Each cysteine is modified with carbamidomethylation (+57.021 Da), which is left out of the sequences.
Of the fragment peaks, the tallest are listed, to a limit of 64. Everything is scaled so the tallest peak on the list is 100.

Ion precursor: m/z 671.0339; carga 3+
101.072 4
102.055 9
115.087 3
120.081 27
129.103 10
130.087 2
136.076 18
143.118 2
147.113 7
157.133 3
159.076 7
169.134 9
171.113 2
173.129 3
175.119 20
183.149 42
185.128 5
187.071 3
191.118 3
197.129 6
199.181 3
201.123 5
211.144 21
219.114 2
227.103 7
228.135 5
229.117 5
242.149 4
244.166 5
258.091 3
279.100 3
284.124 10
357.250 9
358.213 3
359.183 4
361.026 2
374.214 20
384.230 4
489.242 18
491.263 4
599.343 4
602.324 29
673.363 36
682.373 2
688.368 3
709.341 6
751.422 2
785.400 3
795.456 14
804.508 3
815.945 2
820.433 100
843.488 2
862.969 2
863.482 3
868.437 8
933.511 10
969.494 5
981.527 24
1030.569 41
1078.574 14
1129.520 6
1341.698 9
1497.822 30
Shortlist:
* PVKEDLLGEPIFALDAQR (99%)
PTMs: none
Formula: C91H147N23O28
Error: +0.6 ppm
Share of listed intensity explained: 75%
Bonds covered: 11 of 17
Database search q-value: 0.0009
From protein: Poly(A) export protein, putative (Tb09.160.2360, Q38FF7)
Observed mass: 2010.080 Da
Stretches of unproven order: P1-V2, K3-L6, G8-E9, A16-Q17
Explained peaks:
| m/z | ion |
|---|---|
| 101.072 | imm(Q) |
| 102.055 | imm(E) |
| 120.081 | imm(F) |
| 143.118 | internal-LG-CO |
| 157.133 | internal-AL-CO |
| 159.076 | internal-GE-CO |
| 169.134 | a(2) |
| 171.113 | internal-LG |
| 175.119 | y(1) |
| 183.149 | internal-PI-CO |
| 185.128 | internal-AL |
| 187.071 | internal-GE |
| 191.118 | internal-FA-CO |
| 197.129 | b(2) |
| 201.123 | internal-DL-CO |
| 211.144 | internal-PI |
| 219.114 | internal-FA |
| 227.103 | internal-EP |
| 229.117 | internal-DL |
| 284.124 | internal-GEP |
| 358.213 | internal-PIF |
| 374.214 | y(3) |
| 489.242 | y(4) |
| 491.263 | b(9) 2+ |
| 602.324 | y(5) |
| 673.363 | y(6) |
| 682.373 | b(6) |
| 795.456 | b(7) |
| 820.433 | y(7) |
| 933.511 | y(8) |
| 981.527 | b(9) |
| 1030.569 | y(9) |
| 1078.574 | b(10) |

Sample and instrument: Organism: Trypanosoma brucei. The sample: material: cells; time: bloodstream form. Digestion: trypsin. Which instrument? Q Exactive. The software merged each recognised isotope cluster into one peak at charge 1.